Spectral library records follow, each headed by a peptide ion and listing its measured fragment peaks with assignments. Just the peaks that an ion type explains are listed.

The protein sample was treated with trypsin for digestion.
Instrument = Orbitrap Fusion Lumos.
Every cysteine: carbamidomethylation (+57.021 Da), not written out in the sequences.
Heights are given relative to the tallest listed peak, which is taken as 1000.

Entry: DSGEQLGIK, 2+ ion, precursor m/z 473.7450
- 101.07 | 69 (immonium Q),
- 102.05 | 93 (immonium E),
- 129.10 | 423 (y1-H2O),
- 130.09 | 220 (y1-NH3),
- 147.11 | 507 (y1),
- 175.07 | 810 (a2),
- 185.05 | 223 (b2-H2O),
- 203.07 | 172 (b2),
- 242.08 | 117 (b3-H2O),
- 260.20 | 135 (y2),
- 317.22 | 348 (y3),
- 416.23 | 78 (y8++),
- 430.30 | 293 (y4),
- 541.33 | 219 (y5-NH3),
- 558.36 | 204 (y5),
- 687.40 | 174 (y6),
- 744.42 | 1000 (y7)
Reliability: 0.99

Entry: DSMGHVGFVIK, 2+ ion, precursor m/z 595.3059
- 104.05 | 275 (immonium M),
- 110.07 | 324 (immonium H),
- 120.08 | 93 (immonium F),
- 129.10 | 451 (y1-H2O),
- 130.09 | 461 (y1-NH3),
- 147.11 | 852 (y1),
- 175.07 | 193 (a2),
- 195.09 | 91 (internal GH),
- 203.07 | 154 (b2),
- 260.20 | 481 (y2),
- 304.16 | 191 (internal VGF),
- 316.09 | 74 (b3-H2O),
- 359.26 | 80 (y3),
- 500.19 | 311 (a5),
- 528.19 | 496 (b5),
- 563.35 | 506 (y5),
- 599.26 | 149 (a6),
- 627.25 | 407 (b6),
- 662.42 | 441 (y6),
- 684.27 | 253 (b7),
- 799.48 | 521 (y7),
- 803.35 | 340 (a8),
- 813.33 | 95 (b8-H2O),
- 831.34 | 1000 (b8),
- 856.50 | 903 (y8),
- 902.42 | 167 (a9),
- 912.40 | 116 (b9-H2O),
- 930.41 | 882 (b9),
- 987.54 | 448 (y9),
- 1043.49 | 152 (b10),
- 1074.57 | 233 (y10)
Reliability: 0.99

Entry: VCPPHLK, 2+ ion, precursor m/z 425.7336
- 110.07 | 157 (immonium H),
- 129.10 | 210 (y1-H2O),
- 130.09 | 40 (y1-NH3),
- 133.04 | 89 (immonium C(cam)),
- 147.11 | 34 (y1),
- 232.11 | 149 (a2),
- 242.19 | 14 (y2-H2O),
- 260.11 | 179 (b2),
- 260.20 | 75 (y2),
- 287.13 | 24 (b5-H2O++),
- 296.18 | 53 (y5++),
- 332.17 | 65 (internal PPH),
- 348.20 | 58 (internal PHL),
- 367.69 | 38 (y6-NH3++),
- 376.20 | 42 (y6++),
- 379.24 | 26 (y3-H2O),
- 397.25 | 294 (y3),
- 445.25 | 149 (internal PPHL),
- 476.30 | 16 (y4-H2O),
- 492.20 | 14 (internal CPPH),
- 494.31 | 312 (y4),
- 591.36 | 1000 (y5),
- 734.36 | 15 (y6-NH3),
- 751.39 | 57 (y6)
Reliability: 0.99